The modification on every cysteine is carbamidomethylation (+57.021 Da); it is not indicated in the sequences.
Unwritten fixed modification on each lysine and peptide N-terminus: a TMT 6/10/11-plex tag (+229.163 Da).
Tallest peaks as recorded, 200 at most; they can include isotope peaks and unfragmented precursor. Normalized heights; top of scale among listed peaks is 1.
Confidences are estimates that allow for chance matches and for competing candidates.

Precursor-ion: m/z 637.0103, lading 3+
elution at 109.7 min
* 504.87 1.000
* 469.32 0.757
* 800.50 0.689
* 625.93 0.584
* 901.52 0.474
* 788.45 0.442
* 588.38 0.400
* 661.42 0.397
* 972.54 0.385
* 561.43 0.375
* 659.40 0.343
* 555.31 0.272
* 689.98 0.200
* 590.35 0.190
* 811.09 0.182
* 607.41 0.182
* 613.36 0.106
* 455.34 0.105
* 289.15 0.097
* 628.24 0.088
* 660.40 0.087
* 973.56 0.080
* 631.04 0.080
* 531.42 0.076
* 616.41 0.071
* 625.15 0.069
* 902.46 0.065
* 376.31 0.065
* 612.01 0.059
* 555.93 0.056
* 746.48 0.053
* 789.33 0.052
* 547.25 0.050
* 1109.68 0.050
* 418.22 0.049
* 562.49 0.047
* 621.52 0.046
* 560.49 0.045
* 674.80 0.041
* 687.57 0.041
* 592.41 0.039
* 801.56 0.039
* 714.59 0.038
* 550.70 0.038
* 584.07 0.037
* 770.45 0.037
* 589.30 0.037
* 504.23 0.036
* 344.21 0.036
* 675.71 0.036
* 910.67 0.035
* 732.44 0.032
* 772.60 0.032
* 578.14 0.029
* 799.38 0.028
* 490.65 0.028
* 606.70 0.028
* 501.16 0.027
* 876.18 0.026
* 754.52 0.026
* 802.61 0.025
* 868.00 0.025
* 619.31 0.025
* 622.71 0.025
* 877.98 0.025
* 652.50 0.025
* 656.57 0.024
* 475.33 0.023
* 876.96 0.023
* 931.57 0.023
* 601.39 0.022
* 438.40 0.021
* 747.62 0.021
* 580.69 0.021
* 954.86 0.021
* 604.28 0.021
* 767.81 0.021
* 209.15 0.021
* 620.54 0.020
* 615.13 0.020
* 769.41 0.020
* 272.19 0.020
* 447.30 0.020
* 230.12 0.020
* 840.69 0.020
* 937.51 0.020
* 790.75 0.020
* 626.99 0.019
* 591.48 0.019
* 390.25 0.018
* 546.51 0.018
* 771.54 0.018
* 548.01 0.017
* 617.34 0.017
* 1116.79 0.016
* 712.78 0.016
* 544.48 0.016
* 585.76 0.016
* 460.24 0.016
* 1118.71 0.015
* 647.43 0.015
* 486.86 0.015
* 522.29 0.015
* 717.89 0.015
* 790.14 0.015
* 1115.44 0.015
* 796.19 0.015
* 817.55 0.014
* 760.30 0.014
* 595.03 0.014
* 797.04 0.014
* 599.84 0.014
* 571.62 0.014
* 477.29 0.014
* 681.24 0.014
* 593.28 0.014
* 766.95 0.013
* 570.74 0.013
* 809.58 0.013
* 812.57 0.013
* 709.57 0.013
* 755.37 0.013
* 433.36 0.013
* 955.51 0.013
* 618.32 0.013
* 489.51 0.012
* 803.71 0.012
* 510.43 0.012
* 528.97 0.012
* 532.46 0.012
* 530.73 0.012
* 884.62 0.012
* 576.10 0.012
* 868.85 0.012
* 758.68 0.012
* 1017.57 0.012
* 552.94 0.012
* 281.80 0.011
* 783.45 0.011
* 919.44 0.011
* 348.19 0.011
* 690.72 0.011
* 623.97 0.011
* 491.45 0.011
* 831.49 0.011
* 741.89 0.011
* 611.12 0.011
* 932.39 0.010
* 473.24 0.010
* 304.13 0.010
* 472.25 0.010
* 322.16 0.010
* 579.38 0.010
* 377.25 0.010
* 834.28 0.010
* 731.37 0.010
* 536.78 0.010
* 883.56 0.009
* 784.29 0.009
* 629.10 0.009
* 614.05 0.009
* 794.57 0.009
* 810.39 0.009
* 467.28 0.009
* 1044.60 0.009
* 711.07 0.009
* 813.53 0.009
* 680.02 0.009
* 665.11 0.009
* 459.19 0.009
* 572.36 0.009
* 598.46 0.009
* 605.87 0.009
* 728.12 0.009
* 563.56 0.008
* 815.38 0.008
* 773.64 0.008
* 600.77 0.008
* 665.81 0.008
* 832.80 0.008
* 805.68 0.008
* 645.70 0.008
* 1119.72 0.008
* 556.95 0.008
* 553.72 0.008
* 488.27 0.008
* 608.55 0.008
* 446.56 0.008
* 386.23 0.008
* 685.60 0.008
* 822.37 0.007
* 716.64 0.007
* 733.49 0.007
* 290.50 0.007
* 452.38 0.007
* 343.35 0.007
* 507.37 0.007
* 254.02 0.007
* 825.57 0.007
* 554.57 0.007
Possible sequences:
1) CSIPIHALEAGIENR: 99%
Elemental formula: C79[13C]4H138N23[15N]O25S
Precursor mass error: +0.0 ppm
Matched intensity: 68%
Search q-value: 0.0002
Neutral mass: 1908.009 Da
What each peak is: 272.19 y2-NH3, 289.15 y2, 418.22 y3, 469.32 b6^2+, 504.87 b7^2+, 531.42 y4, 532.46 y4 iso1, 555.31 y10^2+, 561.43 b8^2+, 588.38 y5, 589.30 y5 iso1, 590.35 b3, 591.48 b3 iso1, 612.01 y11^2+, 625.93 b9^2+, 631.04 precursor-H2O^3+, 659.40 y6, 661.42 b10^2+, 689.98 b11^2+, 746.48 b12^2+, 788.45 y7, 789.33 y7 iso1, 800.50 b5, 801.56 b5 iso1, 811.09 b13^2+, 868.00 b14^2+, 901.52 y8, 902.46 y8 iso1, 972.54 y9, 973.56 y9 iso1, 1109.68 y10

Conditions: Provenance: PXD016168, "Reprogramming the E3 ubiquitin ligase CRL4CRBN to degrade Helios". Sample species: Homo sapiens. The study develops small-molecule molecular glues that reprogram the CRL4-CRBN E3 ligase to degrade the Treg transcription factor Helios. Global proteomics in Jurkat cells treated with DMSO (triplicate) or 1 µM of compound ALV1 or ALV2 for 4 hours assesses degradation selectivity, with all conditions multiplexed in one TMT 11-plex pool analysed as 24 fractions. Conditions of this sample: run type: fraction series; strain: Jurkat; material: cells; health: T-cell acute lymphoblastic leukemia cell line; time: 4 hours; tmt channels: vehicle (DMSO) x3, ALV1 1 µM, ALV2 1 µM; fraction: 22. The peptides come from proteins digested with trypsin. Instrument: Orbitrap Fusion Lumos, CID. Fragment m/z values are accurate only to about 0.5.